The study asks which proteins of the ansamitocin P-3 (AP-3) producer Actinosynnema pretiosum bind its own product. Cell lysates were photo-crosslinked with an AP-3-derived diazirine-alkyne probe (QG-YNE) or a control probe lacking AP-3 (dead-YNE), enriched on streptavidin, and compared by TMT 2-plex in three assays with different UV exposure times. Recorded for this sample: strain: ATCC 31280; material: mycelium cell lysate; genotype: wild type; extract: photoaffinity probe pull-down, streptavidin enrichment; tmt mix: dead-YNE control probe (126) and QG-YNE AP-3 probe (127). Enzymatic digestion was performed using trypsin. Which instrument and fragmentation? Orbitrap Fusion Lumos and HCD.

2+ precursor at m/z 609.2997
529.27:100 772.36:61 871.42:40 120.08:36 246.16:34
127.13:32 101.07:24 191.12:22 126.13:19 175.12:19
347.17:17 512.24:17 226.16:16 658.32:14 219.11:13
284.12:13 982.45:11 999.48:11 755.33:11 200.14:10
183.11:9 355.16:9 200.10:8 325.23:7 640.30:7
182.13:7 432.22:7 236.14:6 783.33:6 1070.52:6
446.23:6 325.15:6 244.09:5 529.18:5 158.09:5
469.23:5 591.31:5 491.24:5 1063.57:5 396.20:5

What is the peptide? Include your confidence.
1) FAQVNEPGEAR (99%)

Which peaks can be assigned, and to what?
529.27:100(y5) 772.36:61(y7) 871.42:40(y8) 120.08:36(imm(F)) 246.16:34(y2)
127.13:32(none) 101.07:24(imm(Q)) 191.12:22(a2) 126.13:19(none) 175.12:19(y1)
347.17:17(b3) 512.24:17(y5-NH3) 226.16:16(none) 658.32:14(y6) 219.11:13(b2)
284.12:13(internal EPG) 982.45:11(y9-NH3) 999.48:11(y9) 755.33:11(y7-NH3) 200.14:10(none)
183.11:9(none) 355.16:9(internal PGEA) 200.10:8(internal AQ) 325.23:7(none) 640.30:7(y6-H2O)
182.13:7(none) 432.22:7(y4) 236.14:6(none) 783.33:6(none) 1070.52:6(y10)
446.23:6(none) 325.15:6(none) 244.09:5(internal NE) 529.18:5(none) 158.09:5(y1-NH3)
469.23:5(none) 591.31:5(none) 491.24:5(y9-H2O^2+) 1063.57:5(none) 396.20:5(none)

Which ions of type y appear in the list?
y1, y2, y4, y5, y6, y7, y8, y9 and y10.